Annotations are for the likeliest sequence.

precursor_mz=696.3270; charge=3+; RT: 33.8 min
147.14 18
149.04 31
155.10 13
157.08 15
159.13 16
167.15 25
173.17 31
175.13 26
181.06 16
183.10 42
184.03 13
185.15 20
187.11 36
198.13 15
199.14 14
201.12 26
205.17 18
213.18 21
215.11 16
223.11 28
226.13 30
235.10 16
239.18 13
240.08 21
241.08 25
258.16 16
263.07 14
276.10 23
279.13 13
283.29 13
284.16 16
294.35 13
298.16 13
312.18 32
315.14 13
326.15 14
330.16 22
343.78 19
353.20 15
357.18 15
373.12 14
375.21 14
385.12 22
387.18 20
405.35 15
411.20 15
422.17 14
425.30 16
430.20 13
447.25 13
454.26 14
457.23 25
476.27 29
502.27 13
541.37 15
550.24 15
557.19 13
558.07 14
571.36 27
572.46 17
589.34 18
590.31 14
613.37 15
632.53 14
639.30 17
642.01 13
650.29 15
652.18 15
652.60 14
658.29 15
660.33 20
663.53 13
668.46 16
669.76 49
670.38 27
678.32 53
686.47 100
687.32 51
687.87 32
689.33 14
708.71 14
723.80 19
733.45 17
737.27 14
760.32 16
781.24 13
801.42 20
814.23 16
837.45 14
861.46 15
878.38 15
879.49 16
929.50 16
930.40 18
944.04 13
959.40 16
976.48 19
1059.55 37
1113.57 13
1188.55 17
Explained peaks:
mz,ion
147.14,y_1
173.17,a_2
183.10,b_2-H2O
201.12,b_2
276.10,y_2
312.18,b_3-H2O
330.16,b_3
387.18,y_3-H2O
405.35,y_3
476.27,y_4
571.36,y_5-H2O
589.34,y_5
686.47,y_6
687.32,y_6 M+1
801.42,y_7
879.49,y_15²⁺
930.40,y_8
944.04,y_16²⁺
1059.55,y_9
1188.55,y_10
Call: EAELAQKEEEEDPLAEEK
Estimated probability: 0.99
Lower-ranked matches: none found
PTMs: none; Formula: C87H139N21O38; Theoretical neutral mass: 2085.9590 Da; Precursor error: +0.1 ppm; Cleavages seen: 12 of 17; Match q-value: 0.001; From protein: U2 small nuclear ribonucleoprotein auxiliary factor 35 kDa subunit-related protein 2 (Zrsr2, Q62377); Protein positions: 43-60; Organism: Mus musculus; Precursor neutral mass: 2085.959 Da

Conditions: The sample material stems from Mus musculus. The peptides come from proteins digested with trypsin. Spectra were acquired by HCD fragmentation; the instrument was LTQ Orbitrap. Fragment tolerance: 0.5 m/z.